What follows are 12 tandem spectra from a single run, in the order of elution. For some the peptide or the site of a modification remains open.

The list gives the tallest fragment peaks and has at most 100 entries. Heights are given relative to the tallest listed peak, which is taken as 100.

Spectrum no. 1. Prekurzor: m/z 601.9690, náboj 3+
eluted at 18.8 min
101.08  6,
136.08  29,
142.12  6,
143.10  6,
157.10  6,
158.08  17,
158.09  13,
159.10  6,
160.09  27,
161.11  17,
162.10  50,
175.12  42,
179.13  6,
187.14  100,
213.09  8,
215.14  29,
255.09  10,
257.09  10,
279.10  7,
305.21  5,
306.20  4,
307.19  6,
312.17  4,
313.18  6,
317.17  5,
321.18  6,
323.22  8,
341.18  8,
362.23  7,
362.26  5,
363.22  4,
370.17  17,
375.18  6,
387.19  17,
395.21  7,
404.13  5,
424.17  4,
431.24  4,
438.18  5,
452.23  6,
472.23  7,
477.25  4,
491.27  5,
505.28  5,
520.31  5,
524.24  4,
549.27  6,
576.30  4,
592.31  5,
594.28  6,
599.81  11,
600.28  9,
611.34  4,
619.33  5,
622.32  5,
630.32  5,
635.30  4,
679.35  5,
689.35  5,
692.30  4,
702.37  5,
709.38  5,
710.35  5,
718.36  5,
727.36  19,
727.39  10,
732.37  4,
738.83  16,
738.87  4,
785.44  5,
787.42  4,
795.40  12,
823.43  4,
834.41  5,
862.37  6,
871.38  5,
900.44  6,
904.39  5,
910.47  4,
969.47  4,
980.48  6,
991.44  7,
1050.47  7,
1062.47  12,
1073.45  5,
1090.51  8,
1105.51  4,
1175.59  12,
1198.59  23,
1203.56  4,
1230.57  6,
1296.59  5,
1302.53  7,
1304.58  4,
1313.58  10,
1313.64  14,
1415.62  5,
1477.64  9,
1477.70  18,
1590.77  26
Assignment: no reliable match
Observed mass: 1802.885 Da

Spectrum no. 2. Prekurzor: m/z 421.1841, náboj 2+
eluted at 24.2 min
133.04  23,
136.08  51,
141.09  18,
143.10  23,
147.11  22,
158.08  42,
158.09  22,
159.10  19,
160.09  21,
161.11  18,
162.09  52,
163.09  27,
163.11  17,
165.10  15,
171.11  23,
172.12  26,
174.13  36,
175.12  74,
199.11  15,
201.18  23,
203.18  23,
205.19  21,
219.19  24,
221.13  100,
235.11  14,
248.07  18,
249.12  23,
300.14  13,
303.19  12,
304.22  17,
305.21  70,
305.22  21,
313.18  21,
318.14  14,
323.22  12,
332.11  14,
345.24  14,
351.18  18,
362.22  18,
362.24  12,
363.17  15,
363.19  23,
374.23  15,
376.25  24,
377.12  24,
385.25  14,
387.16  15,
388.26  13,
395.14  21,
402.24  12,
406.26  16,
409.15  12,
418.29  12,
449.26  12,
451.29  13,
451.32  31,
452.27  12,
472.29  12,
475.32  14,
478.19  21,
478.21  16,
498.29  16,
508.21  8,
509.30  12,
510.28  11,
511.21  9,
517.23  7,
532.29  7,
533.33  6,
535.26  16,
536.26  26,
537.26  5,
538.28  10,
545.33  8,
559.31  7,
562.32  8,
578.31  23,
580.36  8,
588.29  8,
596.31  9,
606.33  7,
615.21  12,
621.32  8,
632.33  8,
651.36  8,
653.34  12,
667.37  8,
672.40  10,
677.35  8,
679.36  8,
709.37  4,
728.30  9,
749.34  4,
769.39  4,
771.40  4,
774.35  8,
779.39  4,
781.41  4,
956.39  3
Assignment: not identified
Observed mass: 840.354 Da

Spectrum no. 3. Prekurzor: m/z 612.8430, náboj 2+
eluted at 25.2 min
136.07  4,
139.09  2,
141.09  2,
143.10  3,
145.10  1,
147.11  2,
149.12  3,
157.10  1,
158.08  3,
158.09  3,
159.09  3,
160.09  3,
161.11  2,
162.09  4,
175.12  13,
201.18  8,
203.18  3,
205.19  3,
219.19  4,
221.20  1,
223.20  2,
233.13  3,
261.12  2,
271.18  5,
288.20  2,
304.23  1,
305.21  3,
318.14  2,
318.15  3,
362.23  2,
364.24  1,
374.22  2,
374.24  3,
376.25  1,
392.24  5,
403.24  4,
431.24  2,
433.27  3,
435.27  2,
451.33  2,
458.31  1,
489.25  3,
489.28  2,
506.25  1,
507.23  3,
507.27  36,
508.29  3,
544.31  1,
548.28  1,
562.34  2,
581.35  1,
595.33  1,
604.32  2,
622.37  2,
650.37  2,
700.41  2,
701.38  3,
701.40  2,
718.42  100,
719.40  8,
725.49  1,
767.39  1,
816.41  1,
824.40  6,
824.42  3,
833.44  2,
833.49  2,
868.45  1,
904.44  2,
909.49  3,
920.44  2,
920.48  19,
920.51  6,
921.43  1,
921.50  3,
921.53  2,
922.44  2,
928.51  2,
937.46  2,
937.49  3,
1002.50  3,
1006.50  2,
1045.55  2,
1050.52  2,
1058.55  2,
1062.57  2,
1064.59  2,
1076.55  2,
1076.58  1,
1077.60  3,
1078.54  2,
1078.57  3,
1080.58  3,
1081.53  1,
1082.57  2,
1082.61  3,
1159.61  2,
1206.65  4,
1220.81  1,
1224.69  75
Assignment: (itraq8)-SDPYGIIR
Confidence in the match: near certain
Could also be: nothing close
Precursor mass error: -8.4 ppm
Intensity explained: 58%
Observed mass: 1223.671 Da
Fragment assignments:
m/z 175.12: y1
m/z 288.20: y2
m/z 458.31: y4
m/z 718.42: y6
m/z 833.44: y7
m/z 392.24: b1
m/z 507.27: b2
m/z 604.32: b3
m/z 767.39: b4
m/z 824.40: b5
m/z 937.49: b6
m/z 158.09: y1-NH3
m/z 271.18: y2-NH3
m/z 701.40: y6-NH3
m/z 816.41: y7-NH3
m/z 489.25: b2-H2O
m/z 364.24: a1
m/z 1224.69: parent
m/z 233.13: internal PY-CO
m/z 261.12: internal PY
m/z 544.31: internal PYGII
m/z 136.07: immonium Y
m/z 305.21: intact tag

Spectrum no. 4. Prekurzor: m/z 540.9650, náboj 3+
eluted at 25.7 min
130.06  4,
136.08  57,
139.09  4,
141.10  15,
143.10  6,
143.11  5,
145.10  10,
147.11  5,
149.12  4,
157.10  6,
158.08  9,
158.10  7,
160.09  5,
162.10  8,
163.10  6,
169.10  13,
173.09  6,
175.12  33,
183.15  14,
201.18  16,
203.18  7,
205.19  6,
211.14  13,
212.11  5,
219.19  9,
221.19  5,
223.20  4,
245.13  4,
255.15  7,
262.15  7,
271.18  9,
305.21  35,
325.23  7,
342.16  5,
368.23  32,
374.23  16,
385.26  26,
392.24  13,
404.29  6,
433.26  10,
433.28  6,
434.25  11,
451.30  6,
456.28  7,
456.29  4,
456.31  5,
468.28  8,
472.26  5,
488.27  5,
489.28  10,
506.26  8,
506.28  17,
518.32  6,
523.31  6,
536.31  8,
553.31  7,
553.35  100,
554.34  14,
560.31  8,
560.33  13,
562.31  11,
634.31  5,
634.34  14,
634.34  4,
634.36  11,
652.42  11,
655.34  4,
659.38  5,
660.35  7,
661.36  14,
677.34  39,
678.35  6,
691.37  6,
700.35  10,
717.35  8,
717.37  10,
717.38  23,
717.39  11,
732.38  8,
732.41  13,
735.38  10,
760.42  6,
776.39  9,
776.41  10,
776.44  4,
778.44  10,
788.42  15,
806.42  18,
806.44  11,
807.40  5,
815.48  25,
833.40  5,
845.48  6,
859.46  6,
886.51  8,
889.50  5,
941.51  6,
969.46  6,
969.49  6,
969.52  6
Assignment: (itraq8)-SNQTAYVPAPLR
Confidence in the match: near certain
Could also be: nothing close
Precursor mass error: -12.7 ppm
Intensity explained: 42%
Observed mass: 1619.873 Da
Fragment assignments:
m/z 175.12: y1
m/z 385.26: y3
m/z 456.29: y4
m/z 553.35: y5
m/z 652.42: y6
m/z 815.48: y7
m/z 886.51: y8
m/z 392.24: b1
m/z 506.28: b2
m/z 634.34: b3
m/z 735.38: b4
m/z 806.42: b5
m/z 969.49: b6
m/z 271.18: y2-NH3
m/z 368.23: y3-NH3
m/z 536.31: y5-NH3
m/z 488.27: b2-H2O
m/z 717.38: b4-H2O
m/z 788.42: b5-H2O
m/z 778.44: a5
m/z 136.08: immonium Y
m/z 305.21: intact tag

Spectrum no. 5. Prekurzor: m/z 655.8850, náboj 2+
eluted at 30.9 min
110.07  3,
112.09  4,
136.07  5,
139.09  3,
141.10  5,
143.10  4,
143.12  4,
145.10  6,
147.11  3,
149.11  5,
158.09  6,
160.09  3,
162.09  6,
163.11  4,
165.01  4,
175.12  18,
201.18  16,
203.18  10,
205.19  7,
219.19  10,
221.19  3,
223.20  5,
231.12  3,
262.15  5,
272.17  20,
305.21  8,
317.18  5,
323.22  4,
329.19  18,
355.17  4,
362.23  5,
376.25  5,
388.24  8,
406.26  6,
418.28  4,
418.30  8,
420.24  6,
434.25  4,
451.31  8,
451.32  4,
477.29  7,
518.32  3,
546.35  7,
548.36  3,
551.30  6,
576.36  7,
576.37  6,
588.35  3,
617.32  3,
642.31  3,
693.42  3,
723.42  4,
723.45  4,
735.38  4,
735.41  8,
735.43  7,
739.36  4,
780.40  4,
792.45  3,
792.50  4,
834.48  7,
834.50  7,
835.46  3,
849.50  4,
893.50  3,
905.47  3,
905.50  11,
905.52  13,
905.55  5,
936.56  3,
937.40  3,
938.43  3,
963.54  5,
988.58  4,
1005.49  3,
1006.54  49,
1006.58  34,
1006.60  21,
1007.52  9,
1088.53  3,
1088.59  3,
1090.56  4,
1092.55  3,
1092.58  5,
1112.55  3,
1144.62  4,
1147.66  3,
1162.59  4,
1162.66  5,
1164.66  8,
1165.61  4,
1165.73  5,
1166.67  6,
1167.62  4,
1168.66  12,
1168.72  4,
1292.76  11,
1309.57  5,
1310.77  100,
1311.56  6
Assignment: (itraq8)-TAVFVNISR
Confidence in the match: very likely
Could also be: nothing close
Precursor mass error: -8.1 ppm
Intensity explained: 26%
Observed mass: 1309.755 Da
Fragment assignments:
m/z 175.12: y1
m/z 262.15: y2
m/z 588.35: y5
m/z 735.41: y6
m/z 834.48: y7
m/z 905.52: y8
m/z 406.26: b1
m/z 477.29: b2
m/z 576.37: b3
m/z 723.42: b4
m/z 158.09: y1-NH3
m/z 1310.77: parent
m/z 305.21: intact tag

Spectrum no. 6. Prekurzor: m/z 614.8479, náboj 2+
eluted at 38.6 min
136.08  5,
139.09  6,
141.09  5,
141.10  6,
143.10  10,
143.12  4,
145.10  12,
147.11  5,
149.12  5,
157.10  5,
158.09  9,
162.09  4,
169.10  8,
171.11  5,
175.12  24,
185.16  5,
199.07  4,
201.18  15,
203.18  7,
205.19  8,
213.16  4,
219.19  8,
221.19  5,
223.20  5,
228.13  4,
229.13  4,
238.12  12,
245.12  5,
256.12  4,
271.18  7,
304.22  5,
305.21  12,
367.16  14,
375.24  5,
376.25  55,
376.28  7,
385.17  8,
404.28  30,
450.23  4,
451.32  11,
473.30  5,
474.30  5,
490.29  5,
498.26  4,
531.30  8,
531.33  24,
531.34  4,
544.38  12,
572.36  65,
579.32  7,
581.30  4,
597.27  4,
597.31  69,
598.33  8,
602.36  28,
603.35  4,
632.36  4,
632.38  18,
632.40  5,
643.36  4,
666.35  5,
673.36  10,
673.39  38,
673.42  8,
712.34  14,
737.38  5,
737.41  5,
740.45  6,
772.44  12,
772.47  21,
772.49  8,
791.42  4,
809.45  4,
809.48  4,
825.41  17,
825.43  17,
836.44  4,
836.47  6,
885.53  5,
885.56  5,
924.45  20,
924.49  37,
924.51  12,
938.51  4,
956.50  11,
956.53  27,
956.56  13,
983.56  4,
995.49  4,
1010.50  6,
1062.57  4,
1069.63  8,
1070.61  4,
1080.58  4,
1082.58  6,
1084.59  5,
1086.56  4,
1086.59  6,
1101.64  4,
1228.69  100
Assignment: (itraq8)-VIDFGFAR
Confidence in the match: near certain
Could also be: nothing close
Precursor mass error: -8.6 ppm
Intensity explained: 17%
Observed mass: 1227.681 Da
Fragment assignments:
m/z 175.12: y1
m/z 597.31: y5
m/z 712.34: y6
m/z 825.43: y7
m/z 404.28: b1
m/z 632.40: b3
m/z 836.47: b5
m/z 983.56: b6
m/z 158.09: y1-NH3
m/z 229.13: y2-NH3
m/z 376.28: a1

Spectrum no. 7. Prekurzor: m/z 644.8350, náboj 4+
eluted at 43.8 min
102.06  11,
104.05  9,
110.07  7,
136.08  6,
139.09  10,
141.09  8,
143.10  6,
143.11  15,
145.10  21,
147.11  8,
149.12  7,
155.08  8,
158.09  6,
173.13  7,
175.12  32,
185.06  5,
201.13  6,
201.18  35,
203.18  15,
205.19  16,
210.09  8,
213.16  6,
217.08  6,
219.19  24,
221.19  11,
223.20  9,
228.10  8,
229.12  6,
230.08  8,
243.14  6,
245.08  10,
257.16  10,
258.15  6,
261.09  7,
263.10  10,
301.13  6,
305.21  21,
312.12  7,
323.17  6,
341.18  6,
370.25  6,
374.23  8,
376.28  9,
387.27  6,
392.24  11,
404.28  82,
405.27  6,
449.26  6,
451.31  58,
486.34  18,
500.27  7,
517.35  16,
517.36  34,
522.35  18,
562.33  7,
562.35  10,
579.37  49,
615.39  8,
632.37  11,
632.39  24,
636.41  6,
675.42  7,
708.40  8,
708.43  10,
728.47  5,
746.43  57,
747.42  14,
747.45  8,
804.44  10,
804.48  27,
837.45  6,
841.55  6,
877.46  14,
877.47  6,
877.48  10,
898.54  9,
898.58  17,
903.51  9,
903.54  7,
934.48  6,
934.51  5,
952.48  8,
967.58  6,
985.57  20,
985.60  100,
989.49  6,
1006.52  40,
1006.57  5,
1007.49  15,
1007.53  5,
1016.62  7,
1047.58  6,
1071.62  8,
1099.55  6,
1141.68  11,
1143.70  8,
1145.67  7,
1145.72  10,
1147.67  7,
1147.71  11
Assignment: unassigned
Observed mass: 2575.311 Da
Part of the spectrum fits: (itraq8)-SGLLEVLVR, 2+, precursor 645.40. Ions: y1 175.12, y3 387.27, b2 449.26, y4 486.34, b3 562.35, y5 615.39, b5 804.48, y7 841.55, b6 903.54

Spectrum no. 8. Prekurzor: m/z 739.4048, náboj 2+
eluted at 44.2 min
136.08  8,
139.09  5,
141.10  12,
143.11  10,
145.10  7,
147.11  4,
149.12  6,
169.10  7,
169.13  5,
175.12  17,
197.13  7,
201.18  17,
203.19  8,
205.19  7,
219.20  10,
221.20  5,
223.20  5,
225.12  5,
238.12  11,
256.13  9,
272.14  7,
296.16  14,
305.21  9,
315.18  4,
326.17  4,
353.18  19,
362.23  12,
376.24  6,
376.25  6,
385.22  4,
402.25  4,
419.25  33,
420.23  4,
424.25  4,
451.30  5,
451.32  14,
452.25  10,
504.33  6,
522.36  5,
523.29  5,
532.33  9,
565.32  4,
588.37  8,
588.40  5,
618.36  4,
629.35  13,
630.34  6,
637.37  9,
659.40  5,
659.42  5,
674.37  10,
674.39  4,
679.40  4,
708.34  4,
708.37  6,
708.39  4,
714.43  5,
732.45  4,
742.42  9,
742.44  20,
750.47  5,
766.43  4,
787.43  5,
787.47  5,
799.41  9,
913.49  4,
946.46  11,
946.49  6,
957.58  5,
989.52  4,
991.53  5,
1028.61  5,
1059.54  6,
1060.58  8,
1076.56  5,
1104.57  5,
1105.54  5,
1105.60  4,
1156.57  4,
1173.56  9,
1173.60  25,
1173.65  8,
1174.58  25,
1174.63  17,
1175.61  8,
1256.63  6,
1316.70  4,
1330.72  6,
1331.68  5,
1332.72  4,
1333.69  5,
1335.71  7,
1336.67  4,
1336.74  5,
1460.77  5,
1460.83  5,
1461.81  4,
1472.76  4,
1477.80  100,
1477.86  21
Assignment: (itraq8)-NIFSFYLNR
Confidence in the match: very likely
Could also be: nothing close
Precursor mass error: -5.5 ppm
Intensity explained: 27%
Observed mass: 1476.795 Da
Fragment assignments:
m/z 175.12: y1
m/z 402.25: y3
m/z 565.32: y4
m/z 799.41: y6
m/z 946.49: y7
m/z 419.25: b1
m/z 532.33: b2
m/z 679.40: b3
m/z 766.43: b4
m/z 913.49: b5
m/z 1076.56: b6
m/z 272.14: y2-NH3
m/z 385.22: y3-NH3
m/z 1059.54: b6-NH3
m/z 504.33: a2
m/z 1477.80: parent
m/z 136.08: immonium Y

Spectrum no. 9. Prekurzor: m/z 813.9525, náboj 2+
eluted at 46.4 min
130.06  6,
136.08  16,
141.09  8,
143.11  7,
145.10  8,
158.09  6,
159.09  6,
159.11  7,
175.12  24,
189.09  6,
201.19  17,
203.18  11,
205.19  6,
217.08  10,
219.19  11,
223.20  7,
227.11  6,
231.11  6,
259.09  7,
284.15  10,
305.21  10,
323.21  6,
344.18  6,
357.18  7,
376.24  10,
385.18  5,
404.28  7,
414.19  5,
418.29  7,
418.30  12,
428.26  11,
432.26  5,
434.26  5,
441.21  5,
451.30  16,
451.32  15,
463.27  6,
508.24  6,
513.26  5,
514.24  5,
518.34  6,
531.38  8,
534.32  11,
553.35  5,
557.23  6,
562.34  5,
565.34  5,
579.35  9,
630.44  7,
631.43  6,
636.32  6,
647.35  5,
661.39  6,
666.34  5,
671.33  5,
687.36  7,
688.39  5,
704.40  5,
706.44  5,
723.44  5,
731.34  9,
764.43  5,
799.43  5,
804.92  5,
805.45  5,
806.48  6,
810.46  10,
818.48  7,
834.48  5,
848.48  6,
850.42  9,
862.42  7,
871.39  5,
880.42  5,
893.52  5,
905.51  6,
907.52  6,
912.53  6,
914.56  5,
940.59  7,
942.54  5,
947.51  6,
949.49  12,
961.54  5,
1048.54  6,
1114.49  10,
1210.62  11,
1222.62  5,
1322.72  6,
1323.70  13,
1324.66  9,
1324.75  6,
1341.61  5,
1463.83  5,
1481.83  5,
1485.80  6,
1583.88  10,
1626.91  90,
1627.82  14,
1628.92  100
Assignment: no reliable match
Observed mass: 1625.890 Da

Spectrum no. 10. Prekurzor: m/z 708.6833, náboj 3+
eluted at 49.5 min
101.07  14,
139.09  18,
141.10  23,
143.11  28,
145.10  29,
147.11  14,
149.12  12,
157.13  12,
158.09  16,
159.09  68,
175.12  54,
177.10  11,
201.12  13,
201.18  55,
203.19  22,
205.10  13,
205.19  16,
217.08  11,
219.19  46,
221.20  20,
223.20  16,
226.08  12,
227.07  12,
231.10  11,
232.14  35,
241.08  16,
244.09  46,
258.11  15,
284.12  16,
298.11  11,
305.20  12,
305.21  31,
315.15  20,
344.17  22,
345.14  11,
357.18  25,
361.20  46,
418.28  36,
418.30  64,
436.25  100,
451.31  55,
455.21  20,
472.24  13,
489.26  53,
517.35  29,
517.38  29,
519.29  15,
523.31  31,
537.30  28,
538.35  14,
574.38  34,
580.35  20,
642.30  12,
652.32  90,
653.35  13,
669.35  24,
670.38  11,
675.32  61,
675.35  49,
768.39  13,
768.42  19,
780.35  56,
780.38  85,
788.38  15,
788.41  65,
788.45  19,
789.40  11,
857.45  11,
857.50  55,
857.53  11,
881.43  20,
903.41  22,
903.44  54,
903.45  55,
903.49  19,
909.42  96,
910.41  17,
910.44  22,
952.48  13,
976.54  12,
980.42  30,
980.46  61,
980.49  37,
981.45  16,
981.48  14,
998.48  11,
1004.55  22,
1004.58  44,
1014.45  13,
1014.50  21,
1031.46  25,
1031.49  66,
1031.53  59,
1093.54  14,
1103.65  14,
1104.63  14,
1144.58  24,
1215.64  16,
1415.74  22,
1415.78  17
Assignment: (itraq8)-MTDQEAIQDLWQWR
Confidence in the match: near certain
Could also be: nothing close
Precursor mass error: -6.2 ppm
Intensity explained: 39%
Observed mass: 2123.028 Da
Fragment assignments:
m/z 175.12: y1
m/z 361.20: y2
m/z 489.26: y3
m/z 675.35: y4
m/z 788.41: y5
m/z 903.45: y6
m/z 1031.49: y7
m/z 1144.58: y8
m/z 1215.64: y9
m/z 436.25: b1
m/z 537.30: b2
m/z 652.32: b3
m/z 780.38: b4
m/z 909.42: b5
m/z 980.46: b6
m/z 1093.54: b7
m/z 158.09: y1-NH3
m/z 344.17: y2-NH3
m/z 472.24: y3-NH3
m/z 1014.50: y7-NH3
m/z 519.29: b2-H2O
m/z 881.43: a5
m/z 101.07: immonium Q
m/z 159.09: immonium W
m/z 305.21: intact tag

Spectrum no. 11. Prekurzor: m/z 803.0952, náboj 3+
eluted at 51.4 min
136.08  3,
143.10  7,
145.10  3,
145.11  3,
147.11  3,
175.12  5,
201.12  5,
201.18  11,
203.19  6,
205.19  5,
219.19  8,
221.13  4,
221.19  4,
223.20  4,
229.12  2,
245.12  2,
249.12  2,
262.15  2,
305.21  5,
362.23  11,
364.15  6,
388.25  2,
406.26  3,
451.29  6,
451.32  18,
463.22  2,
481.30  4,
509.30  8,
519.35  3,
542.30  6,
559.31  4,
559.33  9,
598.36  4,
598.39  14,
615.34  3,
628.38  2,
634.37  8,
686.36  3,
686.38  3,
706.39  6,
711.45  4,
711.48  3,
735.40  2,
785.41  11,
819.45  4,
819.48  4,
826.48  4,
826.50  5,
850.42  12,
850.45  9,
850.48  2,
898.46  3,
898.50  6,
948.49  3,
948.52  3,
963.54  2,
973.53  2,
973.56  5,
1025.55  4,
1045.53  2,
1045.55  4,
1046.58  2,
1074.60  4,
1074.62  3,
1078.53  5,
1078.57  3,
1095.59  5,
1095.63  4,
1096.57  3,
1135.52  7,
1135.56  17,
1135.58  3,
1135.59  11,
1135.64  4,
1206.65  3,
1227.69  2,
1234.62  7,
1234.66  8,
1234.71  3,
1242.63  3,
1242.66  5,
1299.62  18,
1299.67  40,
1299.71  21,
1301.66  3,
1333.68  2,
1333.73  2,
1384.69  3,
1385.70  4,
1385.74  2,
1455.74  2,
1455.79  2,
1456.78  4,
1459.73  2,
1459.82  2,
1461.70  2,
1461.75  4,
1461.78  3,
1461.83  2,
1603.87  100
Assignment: no confident match
Observed mass: 2406.264 Da

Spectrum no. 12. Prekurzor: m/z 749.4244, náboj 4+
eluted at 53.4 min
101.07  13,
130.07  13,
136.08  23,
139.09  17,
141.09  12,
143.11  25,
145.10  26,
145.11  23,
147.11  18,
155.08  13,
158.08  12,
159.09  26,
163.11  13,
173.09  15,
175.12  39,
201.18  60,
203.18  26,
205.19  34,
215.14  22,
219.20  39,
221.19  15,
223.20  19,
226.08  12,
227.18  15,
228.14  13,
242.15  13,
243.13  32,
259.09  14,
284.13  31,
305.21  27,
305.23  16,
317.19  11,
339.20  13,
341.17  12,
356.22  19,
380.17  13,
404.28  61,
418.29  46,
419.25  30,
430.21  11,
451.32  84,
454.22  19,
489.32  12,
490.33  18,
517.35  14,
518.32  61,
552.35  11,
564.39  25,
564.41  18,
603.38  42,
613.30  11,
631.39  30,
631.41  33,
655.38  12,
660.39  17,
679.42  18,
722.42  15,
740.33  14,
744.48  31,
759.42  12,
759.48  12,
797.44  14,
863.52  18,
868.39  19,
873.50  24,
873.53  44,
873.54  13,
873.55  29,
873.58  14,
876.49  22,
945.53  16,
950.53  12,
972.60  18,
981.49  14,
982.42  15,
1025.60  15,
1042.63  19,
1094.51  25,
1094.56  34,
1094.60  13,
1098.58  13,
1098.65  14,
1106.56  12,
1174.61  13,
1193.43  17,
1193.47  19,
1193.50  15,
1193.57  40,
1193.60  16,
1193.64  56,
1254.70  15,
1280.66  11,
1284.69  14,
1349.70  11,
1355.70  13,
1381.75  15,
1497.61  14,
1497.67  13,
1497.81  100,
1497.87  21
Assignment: (itraq8)-NVILEVNESVLTESMIQNLIK(itraq8)
Confidence in the match: very likely
Could also be: nothing close
Precursor mass error: -8.3 ppm
Intensity explained: 16%
Observed mass: 2993.668 Da
Fragment assignments:
m/z 451.32: y1
m/z 564.39: y2
m/z 419.25: b1
m/z 518.32: b2
m/z 631.41: b3
m/z 873.54: b5
m/z 972.60: b6
m/z 1284.69: b9-H2O
m/z 1497.87: b11-NH3
m/z 490.33: a2
m/z 305.21: intact tag

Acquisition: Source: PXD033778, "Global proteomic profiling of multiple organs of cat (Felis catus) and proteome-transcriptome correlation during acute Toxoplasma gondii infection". The sample analysed here came from Felis catus. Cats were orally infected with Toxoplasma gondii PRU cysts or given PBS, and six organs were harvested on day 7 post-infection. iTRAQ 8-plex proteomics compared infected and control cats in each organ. Conditions of this sample: time: 7 days post-infection. The digesting enzyme was trypsin. Run on TripleTOF 5600.